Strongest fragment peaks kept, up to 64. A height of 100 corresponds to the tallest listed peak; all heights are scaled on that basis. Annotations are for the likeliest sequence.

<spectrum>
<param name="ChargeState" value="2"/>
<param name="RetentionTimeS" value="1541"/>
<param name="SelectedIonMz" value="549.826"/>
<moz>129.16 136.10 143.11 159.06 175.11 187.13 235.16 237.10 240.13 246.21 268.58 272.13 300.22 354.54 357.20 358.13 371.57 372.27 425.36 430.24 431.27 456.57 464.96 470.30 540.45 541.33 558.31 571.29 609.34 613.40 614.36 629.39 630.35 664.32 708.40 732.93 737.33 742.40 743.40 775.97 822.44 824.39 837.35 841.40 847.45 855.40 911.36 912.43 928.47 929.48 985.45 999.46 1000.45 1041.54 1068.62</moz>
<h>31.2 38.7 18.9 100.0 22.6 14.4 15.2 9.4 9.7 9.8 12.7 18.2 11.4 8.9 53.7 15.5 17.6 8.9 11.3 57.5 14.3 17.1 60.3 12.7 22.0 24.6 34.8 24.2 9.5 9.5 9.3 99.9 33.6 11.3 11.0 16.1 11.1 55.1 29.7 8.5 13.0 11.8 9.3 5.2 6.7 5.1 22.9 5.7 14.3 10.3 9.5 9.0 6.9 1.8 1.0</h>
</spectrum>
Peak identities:
imm W	159.06
y6+	629.39
y8++	464.96
y4+	430.24
y7+	742.40
b3+	357.20
y5+	558.31
y6+ isotope	630.35
y7+ isotope	743.40
y1+	175.11
a2+	143.11
b3+ isotope	358.13
y4+ isotope	431.27
y8+	928.47
b4+	470.30
y8+ isotope	929.48
y2+	246.21
y9+	1041.54
Peptide candidates:
  GLWLAKPSAR (confidence 99%)
Mods: none; Molecular formula: C51H83N15O12; Calculated mass: 1097.6346 Da; Intensity explained: 57%; Bonds covered: 8 of 9; Source protein: Activated CDC42 kinase 1 (TNK2, Q07912); Protein positions: 545-554; Measured neutral mass: 1097.637 Da

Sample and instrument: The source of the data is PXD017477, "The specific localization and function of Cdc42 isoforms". Taxonomy: Homo sapiens. Recorded for this sample: strain: HEK; material: cell lysate; extract: GFP-Trap immunoprecipitation, on-bead trypsin/LysC digest; time: 2 days after transfection. The digesting enzyme was trypsin. Acquisition: HCD on Orbitrap Fusion. Fragments were measured at unit resolution, so match them within 0.5 m/z.